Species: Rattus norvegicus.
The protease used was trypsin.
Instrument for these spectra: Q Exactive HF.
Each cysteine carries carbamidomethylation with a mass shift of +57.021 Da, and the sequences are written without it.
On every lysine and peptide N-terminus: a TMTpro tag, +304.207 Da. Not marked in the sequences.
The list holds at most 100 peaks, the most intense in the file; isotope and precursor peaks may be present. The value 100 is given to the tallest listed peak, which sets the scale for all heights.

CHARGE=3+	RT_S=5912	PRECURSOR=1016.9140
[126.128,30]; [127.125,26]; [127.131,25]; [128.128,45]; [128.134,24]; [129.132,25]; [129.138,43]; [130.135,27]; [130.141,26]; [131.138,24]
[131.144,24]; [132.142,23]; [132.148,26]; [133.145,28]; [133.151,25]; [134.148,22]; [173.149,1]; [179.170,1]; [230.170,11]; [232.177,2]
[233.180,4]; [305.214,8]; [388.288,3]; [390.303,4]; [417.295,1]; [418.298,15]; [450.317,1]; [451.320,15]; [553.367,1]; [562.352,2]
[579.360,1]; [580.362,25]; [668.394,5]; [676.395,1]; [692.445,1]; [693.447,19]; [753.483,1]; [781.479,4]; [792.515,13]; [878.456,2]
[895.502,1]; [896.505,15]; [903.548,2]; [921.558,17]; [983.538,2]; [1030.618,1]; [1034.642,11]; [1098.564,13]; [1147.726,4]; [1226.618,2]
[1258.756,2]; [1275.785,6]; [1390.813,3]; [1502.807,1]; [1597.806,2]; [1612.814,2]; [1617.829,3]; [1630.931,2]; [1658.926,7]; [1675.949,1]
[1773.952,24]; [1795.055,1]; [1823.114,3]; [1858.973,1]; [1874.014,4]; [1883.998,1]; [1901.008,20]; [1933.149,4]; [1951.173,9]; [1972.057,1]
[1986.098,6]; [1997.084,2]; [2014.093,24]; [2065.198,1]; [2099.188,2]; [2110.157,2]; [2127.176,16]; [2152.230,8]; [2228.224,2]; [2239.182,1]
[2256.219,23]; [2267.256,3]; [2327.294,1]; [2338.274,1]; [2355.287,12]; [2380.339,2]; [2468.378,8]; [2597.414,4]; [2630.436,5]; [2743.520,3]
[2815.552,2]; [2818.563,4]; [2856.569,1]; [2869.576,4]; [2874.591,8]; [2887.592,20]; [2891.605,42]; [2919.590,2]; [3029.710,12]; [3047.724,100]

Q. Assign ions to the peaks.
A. 451.320 y1 | 580.362 y2 | 693.447 y3 | 792.515 y4 | 921.558 y5 | 1034.642 y6 | 1147.726 y7 | 1275.785 y8 | 1390.813 y9 | 1823.114 y10 | 1951.173 y11 | 2468.378 y16 | 418.298 b1 | 668.394 b3 | 781.479 b4 | 896.505 b5 | 983.538 b6 | 1098.564 b7 | 1226.618 b8 | 1658.926 b9 | 1773.952 b10 | 562.352 y2-H2O | 903.548 y5-H2O | 1258.756 y8-NH3 | 1933.149 y11-H2O | 1883.998 b11-H2O | 1997.084 b12-H2O | 2110.157 b13-H2O | 2338.274 b15-H2O | 390.303 a1 | 553.367 a2 | 753.483 a4 | 1630.931 a9 | 676.395 int DQK | 305.214 cleaved tag | 126.128 reporter ion | 127.125 reporter ion | 127.131 reporter ion | 128.128 reporter ion | 128.134 reporter ion | 129.132 reporter ion | 129.138 reporter ion | 130.135 reporter ion | 130.141 reporter ion | 131.138 reporter ion | 131.144 reporter ion | 132.142 reporter ion | 132.148 reporter ion | 133.145 reporter ion | 133.151 reporter ion | 134.148 reporter ion

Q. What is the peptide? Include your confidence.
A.
1) LYSLDSDQKDQLIEVIEK (prob. 99%)

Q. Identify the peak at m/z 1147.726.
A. Ion: y7. m/z: 1147.726. Corresponds to the last 7 residues (LIEVIEK), charge 1+.